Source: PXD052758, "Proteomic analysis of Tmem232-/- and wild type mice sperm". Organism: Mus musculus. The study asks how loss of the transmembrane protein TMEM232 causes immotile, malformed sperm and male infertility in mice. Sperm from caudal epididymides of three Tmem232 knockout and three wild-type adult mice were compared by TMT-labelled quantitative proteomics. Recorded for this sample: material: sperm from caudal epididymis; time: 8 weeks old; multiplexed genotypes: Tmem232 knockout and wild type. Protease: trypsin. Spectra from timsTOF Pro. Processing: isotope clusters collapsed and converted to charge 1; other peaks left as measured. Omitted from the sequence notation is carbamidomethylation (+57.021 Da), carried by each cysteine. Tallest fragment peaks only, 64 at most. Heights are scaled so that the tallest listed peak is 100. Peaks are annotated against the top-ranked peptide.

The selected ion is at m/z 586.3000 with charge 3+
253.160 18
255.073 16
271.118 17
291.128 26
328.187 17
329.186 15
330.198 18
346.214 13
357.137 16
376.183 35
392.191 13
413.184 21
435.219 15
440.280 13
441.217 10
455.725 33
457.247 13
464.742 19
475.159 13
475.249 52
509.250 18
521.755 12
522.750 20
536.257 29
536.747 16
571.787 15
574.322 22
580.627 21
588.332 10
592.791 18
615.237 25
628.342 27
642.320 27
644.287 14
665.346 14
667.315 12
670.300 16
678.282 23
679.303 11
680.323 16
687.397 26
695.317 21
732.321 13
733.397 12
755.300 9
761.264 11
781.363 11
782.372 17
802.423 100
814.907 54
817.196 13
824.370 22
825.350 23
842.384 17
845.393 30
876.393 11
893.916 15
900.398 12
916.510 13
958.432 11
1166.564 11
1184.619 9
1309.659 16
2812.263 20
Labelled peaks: {"271.118": "b2-H2O", "328.187": "int DLV", "329.186": "y3-NH3", "346.214": "y3", "376.183": "int DFL", "413.184": "b6-NH3++", "457.247": "y4-H2O", "475.249": "y4", "574.322": "y5", "580.627": "prec-NH3+++", "678.282": "b5-NH3", "687.397": "y6", "695.317": "b5", "802.423": "y7", "814.907": "y13++", "824.370": "b6-H2O", "825.350": "b6-NH3", "842.384": "b6", "1166.564": "b9-NH3"}
Putative peptide: KCYKDFLDLVEQAK
Assignment confidence: almost certain
Theoretical neutral mass: 1755.8866 Da
Matched intensity: 42%
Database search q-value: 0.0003
Organism: Mus musculus
Measured neutral mass: 1755.878 Da
Stretches of unproven order: C2-D5, Q12-K14